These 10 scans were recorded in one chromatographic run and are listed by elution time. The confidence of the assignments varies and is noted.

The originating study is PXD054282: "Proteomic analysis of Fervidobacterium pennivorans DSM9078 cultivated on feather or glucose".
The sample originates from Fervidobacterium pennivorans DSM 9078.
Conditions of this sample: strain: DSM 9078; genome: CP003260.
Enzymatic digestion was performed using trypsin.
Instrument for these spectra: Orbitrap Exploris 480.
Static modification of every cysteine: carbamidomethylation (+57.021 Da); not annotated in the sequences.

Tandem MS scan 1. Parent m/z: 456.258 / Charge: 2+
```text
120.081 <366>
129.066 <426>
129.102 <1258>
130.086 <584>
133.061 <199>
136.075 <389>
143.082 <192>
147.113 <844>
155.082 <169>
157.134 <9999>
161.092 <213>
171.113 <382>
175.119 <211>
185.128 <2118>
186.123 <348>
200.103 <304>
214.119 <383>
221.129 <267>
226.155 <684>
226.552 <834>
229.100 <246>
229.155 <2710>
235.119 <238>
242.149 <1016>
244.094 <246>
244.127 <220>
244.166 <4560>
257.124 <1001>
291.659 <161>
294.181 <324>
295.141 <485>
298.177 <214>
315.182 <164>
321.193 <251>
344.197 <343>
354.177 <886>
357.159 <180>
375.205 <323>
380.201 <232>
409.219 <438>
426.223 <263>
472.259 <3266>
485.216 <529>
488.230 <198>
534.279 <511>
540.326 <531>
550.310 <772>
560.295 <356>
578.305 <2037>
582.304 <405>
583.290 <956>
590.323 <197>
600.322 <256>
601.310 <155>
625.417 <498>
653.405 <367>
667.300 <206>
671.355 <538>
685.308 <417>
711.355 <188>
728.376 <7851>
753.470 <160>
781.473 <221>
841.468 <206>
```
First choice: QAAPHLFK
Confidence: 0.30
Also possible: QAAPHIFK (0.30)
Mass alone cannot separate the I and L versions.
Labelled peaks for the leading candidate:
y1+: 147.11
y2+: 294.18
y5++: 321.19
b2+: 200.10
y1-H2O+: 129.10
y1-NH3+: 130.09
b5-NH3+: 488.23
b5-H2O++: 244.13
b6-H2O+: 600.32
b6-NH3+: 601.31
Imm-F: 120.08

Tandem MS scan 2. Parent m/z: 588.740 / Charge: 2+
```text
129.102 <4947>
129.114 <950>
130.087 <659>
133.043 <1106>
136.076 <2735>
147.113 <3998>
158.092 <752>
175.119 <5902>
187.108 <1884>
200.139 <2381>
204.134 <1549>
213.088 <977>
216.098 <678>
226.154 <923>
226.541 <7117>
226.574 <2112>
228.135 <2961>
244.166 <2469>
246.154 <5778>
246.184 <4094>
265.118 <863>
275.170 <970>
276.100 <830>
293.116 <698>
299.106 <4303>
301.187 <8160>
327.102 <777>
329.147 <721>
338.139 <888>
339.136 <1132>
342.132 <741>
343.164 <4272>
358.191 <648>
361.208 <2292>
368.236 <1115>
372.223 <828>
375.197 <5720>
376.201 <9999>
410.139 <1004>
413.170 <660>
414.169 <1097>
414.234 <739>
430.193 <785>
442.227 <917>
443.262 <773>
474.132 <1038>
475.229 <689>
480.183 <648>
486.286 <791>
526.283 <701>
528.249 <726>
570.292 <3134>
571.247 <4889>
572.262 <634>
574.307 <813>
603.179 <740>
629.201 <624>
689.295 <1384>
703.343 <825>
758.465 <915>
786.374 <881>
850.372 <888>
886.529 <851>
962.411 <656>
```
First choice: M(diox)YM(ox)EMAAPGK
Confidence: 0.85
Also possible: none found
Modifications: dioxidation on M1 and oxidation on M3 | Molecular formula: C48H77N11O17S3
Labelled peaks:
y1+: 147.11
y2+: 204.13
y3+: 301.19
y4+: 372.22
y5+: 443.26
y6+: 574.31
y7+: 703.34
y8+: 850.37
b2+: 327.10
b3+: 474.13
b4+: 603.18
y1-H2O+: 129.10
y1-NH3+: 130.09
y2-NH3+: 187.11
b3-CH4SO+: 410.14
a2+: 299.11
Imm-Y: 136.08

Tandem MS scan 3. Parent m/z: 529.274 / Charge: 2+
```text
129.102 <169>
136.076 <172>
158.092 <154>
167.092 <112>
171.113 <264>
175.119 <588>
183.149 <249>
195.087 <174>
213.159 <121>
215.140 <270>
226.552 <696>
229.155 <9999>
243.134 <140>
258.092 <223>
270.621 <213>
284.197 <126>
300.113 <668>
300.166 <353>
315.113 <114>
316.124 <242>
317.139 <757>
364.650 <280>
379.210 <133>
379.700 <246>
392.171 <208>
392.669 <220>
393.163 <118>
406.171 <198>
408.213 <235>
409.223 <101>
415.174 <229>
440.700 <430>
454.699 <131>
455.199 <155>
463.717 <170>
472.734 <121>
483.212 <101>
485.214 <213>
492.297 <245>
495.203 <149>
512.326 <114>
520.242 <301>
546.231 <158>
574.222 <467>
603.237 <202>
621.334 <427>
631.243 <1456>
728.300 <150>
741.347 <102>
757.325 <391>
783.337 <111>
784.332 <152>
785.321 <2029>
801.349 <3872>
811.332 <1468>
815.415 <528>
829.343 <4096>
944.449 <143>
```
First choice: LEGHELFGR
Confidence: 0.90
Also possible: none found
Modifications: none | Molecular formula: C47H72N14O14
Labelled peaks:
y1+: 175.12
y3+: 379.21
y4+: 492.30
y5+: 621.33
y6++: 379.70
y7+: 815.42
y7++: 408.21
y8+: 944.45
y8++: 472.73
b2+: 243.13
y1-NH3+: 158.09
a2+: 215.14

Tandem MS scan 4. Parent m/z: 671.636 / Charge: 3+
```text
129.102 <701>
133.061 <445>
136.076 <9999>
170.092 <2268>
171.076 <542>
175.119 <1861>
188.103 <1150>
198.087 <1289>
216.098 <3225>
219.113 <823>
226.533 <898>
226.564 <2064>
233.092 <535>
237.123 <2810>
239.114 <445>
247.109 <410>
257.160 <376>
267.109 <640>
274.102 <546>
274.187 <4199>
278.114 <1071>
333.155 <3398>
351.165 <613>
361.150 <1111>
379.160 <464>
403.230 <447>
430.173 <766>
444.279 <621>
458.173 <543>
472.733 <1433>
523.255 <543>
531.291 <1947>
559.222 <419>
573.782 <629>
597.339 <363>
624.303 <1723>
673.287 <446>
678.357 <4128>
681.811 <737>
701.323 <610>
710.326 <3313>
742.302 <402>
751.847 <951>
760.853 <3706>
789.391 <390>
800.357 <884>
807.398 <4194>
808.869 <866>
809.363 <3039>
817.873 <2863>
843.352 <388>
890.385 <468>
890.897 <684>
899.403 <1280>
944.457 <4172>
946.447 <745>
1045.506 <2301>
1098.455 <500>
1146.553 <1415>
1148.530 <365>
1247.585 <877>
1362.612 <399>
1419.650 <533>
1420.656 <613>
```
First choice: GGTYNTGDTTTHEFGAEVR
Confidence: 0.99
Also possible: none found
Modifications: none | Molecular formula: C84H125N25O33
Labelled peaks:
y1+: 175.12
y2+: 274.19
y3+: 403.23
y5+: 531.29
y6+: 678.36
y7+: 807.40
y8+: 944.46
y8++: 472.73
y9+: 1045.51
y9++: 523.26
y10+: 1146.55
y10++: 573.78
y11++: 624.30
y12++: 681.81
y13+: 1419.65
y13++: 710.33
y14++: 760.85
y15++: 817.87
y16++: 899.40
b3+: 216.10
b4+: 379.16
y2-NH3+: 257.16
y7-H2O+: 789.39
y13-H2O++: 701.32
y14-H2O++: 751.85
y15-H2O++: 808.87
y15-NH3++: 809.36
y16-NH3++: 890.90
b3-H2O+: 198.09
b4-H2O+: 361.15
a3+: 188.10
a4+: 351.17
internal TH: 239.11
internal HE: 267.11
internal TGD: 274.10
internal YN: 278.11
Imm-Y: 136.08
y13+ 13C: 1420.66

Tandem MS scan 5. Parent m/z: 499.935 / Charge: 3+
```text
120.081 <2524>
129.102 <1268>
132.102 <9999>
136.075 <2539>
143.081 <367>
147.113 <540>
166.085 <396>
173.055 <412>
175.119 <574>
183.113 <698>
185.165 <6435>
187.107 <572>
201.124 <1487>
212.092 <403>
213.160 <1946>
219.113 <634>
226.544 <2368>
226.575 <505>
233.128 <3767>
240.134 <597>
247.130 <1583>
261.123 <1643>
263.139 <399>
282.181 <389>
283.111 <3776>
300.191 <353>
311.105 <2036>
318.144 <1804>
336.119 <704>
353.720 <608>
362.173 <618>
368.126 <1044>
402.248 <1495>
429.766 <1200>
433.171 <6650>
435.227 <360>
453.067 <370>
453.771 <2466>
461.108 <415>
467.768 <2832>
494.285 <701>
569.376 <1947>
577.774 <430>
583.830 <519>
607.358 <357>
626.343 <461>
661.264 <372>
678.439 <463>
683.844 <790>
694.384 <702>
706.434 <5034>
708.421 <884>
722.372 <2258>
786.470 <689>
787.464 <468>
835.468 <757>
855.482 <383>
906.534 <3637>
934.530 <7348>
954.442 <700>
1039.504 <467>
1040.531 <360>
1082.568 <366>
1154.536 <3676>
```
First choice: VISIRHPMPYGDL
Confidence: 0.99
Also possible: none found
Modifications: none | Molecular formula: C68H108N18O18S
Labelled peaks:
y1+: 132.10
y2+: 247.13
b2+: 213.16
b3+: 300.19
b5+: 569.38
b6+: 706.43
b6++: 353.72
b7++: 402.25
b8+: 934.53
b8++: 467.77
b12++: 683.84
b3-H2O+: 282.18
a2+: 185.17
a6+: 678.44
a8+: 906.53
internal GD: 173.06
internal IS-H2O: 183.11
internal IS: 201.12
internal PY-CO: 233.13
internal PY: 261.12
internal PYG: 318.14
internal YGD: 336.12
internal PYGD: 433.17
internal SIRH: 494.29
internal PMPYGD: 661.26
Imm-Y: 136.08

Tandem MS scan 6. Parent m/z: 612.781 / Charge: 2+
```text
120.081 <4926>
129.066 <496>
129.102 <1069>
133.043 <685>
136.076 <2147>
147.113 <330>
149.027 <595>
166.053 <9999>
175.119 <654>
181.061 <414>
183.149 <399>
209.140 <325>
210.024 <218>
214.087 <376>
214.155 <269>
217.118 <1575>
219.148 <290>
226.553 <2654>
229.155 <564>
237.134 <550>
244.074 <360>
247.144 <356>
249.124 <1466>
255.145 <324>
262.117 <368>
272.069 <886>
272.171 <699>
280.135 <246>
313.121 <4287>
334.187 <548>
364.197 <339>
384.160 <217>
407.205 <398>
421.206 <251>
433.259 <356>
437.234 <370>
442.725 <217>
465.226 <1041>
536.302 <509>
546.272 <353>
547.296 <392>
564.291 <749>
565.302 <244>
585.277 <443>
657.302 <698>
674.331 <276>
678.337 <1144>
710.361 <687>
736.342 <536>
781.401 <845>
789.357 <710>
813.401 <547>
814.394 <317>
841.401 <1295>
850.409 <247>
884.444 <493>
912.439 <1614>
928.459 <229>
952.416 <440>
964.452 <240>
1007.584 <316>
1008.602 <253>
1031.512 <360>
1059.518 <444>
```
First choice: MPVHVNYAFM(ox)
Confidence: 0.99
Also possible: none found
Modifications: oxidation on M10 | Molecular formula: C56H81N13O14S2
Labelled peaks:
y1+: 166.05
y2+: 313.12
y3+: 384.16
b4+: 465.23
b5+: 564.29
b6+: 678.34
b7+: 841.40
b7++: 421.21
b8+: 912.44
b9+: 1059.52
y2-CH4SO+: 249.12
a4+: 437.23
a5+: 536.30
a7+: 813.40
a8+: 884.44
a9+: 1031.51
internal VH-CO: 209.14
internal VH: 237.13
internal PVH: 334.19
internal PVHVN: 547.30
internal PVHVNY: 710.36
Imm-F: 120.08
Imm-Y: 136.08

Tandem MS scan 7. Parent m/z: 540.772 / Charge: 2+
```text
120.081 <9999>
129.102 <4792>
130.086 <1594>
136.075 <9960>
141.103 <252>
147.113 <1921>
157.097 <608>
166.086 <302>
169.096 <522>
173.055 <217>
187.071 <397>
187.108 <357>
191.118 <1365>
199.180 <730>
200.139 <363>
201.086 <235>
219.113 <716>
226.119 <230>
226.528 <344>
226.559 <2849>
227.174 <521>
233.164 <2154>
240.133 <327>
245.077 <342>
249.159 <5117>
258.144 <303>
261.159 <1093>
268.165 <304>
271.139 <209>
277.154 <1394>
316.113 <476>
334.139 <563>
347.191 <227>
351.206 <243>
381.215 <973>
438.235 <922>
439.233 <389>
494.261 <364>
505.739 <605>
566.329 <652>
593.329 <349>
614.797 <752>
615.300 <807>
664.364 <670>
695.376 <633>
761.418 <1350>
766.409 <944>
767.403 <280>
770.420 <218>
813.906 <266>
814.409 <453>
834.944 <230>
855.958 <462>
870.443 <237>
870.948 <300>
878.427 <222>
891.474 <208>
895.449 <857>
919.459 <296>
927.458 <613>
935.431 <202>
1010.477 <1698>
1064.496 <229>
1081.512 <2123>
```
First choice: GDFPAVFAEK
Confidence: 0.95
Also possible: none found
Modifications: none | Molecular formula: C51H73N11O15
Labelled peaks:
y1+: 147.11
y3+: 347.19
y4+: 494.26
y5+: 593.33
y6+: 664.36
y7+: 761.42
y7++: 381.22
b2+: 173.06
y1-H2O+: 129.10
y1-NH3+: 130.09
y2-H2O+: 258.14
internal PAV: 268.17
Imm-F: 120.08

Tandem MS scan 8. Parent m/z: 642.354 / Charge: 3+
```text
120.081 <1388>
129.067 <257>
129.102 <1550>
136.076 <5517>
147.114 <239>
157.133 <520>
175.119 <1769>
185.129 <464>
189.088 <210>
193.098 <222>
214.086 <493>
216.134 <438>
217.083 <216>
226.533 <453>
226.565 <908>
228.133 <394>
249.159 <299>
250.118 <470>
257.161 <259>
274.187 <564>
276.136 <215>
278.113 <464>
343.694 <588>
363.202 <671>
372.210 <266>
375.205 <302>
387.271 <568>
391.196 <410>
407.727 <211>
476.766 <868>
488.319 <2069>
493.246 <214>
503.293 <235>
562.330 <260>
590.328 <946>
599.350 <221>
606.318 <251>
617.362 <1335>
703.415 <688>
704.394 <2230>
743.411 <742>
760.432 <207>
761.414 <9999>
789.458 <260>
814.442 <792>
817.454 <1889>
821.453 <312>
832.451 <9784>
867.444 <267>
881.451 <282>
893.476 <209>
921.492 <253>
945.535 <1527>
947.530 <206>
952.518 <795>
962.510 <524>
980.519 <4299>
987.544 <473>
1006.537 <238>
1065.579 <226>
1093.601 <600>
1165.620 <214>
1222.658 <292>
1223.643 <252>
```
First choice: SKAFGVLGGYIAGSETLVR
Confidence: 0.98
Also possible: none found
Modifications: none | Molecular formula: C87H141N23O26
Labelled peaks:
y1+: 175.12
y2+: 274.19
y3+: 387.27
y4+: 488.32
y5+: 617.36
y6+: 704.39
y7+: 761.41
y8+: 832.45
y9+: 945.54
y11+: 1165.62
b2+: 216.13
b6+: 590.33
b7+: 703.42
b8+: 760.43
b9+: 817.45
b10+: 980.52
b11+: 1093.60
y2-NH3+: 257.16
y5-H2O+: 599.35
y8-H2O+: 814.44
y8-H2O++: 407.73
b7-NH3++: 343.69
b8-NH3+: 743.41
b8-NH3++: 372.21
b10-H2O+: 962.51
a6+: 562.33
a9+: 789.46
a10+: 952.52
internal AG: 129.07
internal IA-CO: 157.13
internal IA: 185.13
internal SE-CO: 189.09
internal SE: 217.08
internal LGG: 228.13
internal AFG: 276.14
internal GGY: 278.11
internal AFGV: 375.21
internal LGGY: 391.20
Imm-F: 120.08
Imm-Y: 136.08

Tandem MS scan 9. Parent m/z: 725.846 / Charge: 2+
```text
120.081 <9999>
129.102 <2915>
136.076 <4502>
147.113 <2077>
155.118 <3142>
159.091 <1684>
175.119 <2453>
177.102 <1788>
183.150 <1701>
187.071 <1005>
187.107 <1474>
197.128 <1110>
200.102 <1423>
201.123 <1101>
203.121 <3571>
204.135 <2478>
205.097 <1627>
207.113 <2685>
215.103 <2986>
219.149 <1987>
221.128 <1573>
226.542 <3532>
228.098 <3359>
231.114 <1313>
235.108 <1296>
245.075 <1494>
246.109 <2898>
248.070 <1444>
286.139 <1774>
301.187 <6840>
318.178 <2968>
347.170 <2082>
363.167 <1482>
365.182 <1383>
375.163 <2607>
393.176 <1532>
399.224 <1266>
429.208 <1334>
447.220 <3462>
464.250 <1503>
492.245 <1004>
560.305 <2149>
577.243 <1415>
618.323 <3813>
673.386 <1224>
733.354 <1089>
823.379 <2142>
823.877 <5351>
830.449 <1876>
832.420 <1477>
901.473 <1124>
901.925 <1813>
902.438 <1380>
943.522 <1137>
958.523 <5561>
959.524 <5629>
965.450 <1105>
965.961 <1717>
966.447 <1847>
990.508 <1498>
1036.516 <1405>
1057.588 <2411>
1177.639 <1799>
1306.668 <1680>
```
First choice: VDEAGFVDPW(diox)GVK
Confidence: 0.70
Also possible: none found
Labelled peaks:
y1+: 147.11
y5+: 618.32
y6+: 733.35
y7+: 832.42
y9+: 1036.52
b2+: 215.10
y1-H2O+: 129.10
a2+: 187.11
Imm-F: 120.08
Imm-W: 159.09

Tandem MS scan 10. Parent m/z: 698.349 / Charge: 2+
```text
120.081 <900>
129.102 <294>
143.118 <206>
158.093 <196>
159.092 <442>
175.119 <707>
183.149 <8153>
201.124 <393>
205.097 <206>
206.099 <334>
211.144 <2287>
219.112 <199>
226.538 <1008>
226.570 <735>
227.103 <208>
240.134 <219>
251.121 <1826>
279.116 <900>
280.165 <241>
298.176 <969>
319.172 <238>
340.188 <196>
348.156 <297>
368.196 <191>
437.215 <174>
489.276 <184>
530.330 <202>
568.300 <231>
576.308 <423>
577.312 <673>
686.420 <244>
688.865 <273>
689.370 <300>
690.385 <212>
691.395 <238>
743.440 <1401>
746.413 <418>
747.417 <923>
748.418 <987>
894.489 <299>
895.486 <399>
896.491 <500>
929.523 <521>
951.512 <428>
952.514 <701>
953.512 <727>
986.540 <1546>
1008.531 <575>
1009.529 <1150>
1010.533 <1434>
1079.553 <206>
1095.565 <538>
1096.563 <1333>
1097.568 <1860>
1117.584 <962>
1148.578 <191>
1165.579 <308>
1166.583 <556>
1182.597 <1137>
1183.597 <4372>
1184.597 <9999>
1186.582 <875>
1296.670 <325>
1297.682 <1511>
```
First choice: MFMGWGGVLIER
Confidence: 0.98
Also possible: none found
Modifications: none | Molecular formula: C64H98N16O15S2
Labelled peaks:
y1+: 175.12
y4+: 530.33
y6+: 686.42
y7+: 743.44
y8+: 929.52
y9+: 986.54
y10+: 1117.58
b2+: 279.12
y1-NH3+: 158.09
a2+: 251.12
Imm-F: 120.08
Imm-W: 159.09